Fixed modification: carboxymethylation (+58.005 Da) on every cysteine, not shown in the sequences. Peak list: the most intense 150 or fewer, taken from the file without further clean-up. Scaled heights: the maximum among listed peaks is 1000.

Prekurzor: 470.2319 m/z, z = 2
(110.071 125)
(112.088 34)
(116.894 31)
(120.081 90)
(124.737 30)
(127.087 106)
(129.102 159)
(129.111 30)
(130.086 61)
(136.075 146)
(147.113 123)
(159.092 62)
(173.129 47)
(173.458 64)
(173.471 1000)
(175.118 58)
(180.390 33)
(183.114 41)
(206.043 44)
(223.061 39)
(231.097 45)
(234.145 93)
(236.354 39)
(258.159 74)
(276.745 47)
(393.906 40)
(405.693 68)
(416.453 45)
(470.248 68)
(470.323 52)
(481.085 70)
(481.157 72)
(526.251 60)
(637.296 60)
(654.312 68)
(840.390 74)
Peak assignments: 147.113 -> y1 +K | 234.145 -> y2 +S | 526.251 -> y4 +YE | 654.312 -> y5 +Q | 840.390 -> y6 +W | 129.102 -> y1-H2O | 130.086 -> y1-NH3 | 258.159 -> a2 | 136.075 -> imm. Y | 159.092 -> imm. W
Call: VWQYESK
Chance of being right: 0.98
Elemental formula: C44H62N10O13
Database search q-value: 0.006
From protein: Limbin (EVC2, Q86UK5)
Residues: 336-342
Taxon: Homo sapiens

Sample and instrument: Sample source (organism): Homo sapiens. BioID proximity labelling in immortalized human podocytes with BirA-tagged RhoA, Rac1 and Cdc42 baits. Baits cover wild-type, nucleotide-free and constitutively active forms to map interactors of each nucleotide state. Recorded for this sample: material: immortalized podocytes, streptavidin pulldown; treatment: BioID bait Rac1; genotype: nucleotide-free mutant. Digest: trypsin. The instrument in this experiment was Orbitrap Fusion.